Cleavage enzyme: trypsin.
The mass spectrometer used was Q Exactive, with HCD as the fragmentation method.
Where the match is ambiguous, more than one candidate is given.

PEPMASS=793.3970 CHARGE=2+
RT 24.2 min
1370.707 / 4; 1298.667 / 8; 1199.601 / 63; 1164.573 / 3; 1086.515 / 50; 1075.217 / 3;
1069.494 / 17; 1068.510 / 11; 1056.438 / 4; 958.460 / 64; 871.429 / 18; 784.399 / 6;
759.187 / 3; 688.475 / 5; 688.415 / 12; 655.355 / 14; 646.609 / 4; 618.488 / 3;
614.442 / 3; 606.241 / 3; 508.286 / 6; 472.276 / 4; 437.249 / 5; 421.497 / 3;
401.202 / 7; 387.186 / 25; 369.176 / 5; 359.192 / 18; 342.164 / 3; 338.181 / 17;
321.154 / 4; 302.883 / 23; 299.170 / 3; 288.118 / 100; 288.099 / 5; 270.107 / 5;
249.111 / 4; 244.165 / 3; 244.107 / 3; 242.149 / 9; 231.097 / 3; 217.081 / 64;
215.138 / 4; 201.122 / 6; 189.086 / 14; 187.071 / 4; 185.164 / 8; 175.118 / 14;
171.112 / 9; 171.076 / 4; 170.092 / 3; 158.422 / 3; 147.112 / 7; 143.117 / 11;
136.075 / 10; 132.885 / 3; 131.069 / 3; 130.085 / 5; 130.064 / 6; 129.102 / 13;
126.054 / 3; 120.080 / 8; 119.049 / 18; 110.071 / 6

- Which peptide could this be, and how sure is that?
  SEAVLQSSEFAVYR - 0.99

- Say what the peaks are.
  [(120.080, "imm F"), (136.075, "imm Y"), (143.117, "AV-CO internal"), (171.112, "AV internal"), (175.118, "y1+"), (189.086, "a2+"), (217.081, "b2+"), (242.149, "LQ internal"), (270.107, "b3-H2O+"), (288.118, "b3+"), (321.154, "y2-NH3+"), (338.181, "y2+"), (359.192, "a4+"), (369.176, "b4-H2O+"), (387.186, "b4+"), (437.249, "y3+"), (508.286, "y4+"), (655.355, "y5+"), (784.399, "y6+"), (871.429, "y7+"), (958.460, "y8+"), (1068.510, "y9-H2O+"), (1069.494, "y9-NH3+"), (1086.515, "y9+"), (1199.601, "y10+"), (1298.667, "y11+")]

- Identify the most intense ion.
  What appears at m/z 288.118 is b3+, namely the first 3 residues (SEA), charge 1+.